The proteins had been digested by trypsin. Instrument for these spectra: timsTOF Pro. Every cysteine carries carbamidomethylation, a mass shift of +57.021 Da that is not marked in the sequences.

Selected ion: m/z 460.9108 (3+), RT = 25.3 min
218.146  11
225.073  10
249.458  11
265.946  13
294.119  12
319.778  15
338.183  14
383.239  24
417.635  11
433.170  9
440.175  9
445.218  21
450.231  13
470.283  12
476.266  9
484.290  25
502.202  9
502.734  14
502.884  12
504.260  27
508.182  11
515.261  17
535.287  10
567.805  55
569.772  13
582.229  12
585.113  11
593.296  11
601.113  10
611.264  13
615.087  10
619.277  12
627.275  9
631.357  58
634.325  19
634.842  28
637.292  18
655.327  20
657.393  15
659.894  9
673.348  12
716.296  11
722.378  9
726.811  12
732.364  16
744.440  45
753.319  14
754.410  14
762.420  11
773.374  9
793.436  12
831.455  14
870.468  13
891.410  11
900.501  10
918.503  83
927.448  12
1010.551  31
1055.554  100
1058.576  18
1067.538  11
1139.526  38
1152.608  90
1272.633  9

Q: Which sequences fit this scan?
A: LDPHSSIFTHVK
Est. probability: 0.99

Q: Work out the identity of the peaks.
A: y3 = 383.239, y4 = 484.290, y5 = 631.357, y6 = 744.440, y8 = 918.503, y9 = 1055.554, y10 = 1152.608, y11^2+ = 634.325, b6 = 637.292, y8-H2O = 900.501, y10-H2O^2+ = 567.805, b4-H2O = 445.218, b6-H2O = 619.277, b7-H2O = 732.364, int THV = 338.183